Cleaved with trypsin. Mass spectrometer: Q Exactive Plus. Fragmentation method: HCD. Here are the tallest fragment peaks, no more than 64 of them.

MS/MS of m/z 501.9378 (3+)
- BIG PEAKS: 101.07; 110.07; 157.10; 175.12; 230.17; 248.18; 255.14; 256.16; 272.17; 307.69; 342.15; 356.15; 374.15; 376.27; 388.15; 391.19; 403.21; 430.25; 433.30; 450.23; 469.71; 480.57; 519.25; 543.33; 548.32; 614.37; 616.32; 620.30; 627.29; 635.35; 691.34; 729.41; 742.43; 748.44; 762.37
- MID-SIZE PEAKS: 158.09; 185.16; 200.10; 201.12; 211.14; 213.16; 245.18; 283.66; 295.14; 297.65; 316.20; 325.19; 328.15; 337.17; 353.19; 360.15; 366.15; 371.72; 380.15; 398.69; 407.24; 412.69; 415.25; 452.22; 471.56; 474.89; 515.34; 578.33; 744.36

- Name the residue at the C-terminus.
  Arginine, written R.

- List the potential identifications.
  (tmt)-EALAQAATQSER [almost certain]

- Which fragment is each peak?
  101.07: imm. Q
158.09: y1-17
175.12: y1
230.17: whole tag
256.16: int(ALA)
337.17: y6-18^2
391.19: y3
430.25: b2
515.34: a3
519.25: y4
543.33: b3
614.37: b4
620.30: y5
691.34: y6
742.43: b5
744.36: y7-18
762.37: y7

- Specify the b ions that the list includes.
  b2, b3, b4 and b5.

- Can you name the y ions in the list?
  y1, y3, y4, y5, y6 and y7.

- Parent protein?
  Single-stranded-DNA-specific exonuclease RecJ (recJ, A0A6P1ZB21), residues 349 to 360.

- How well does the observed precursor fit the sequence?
  Error +1.6 ppm vs. calculated m/z 501.9370.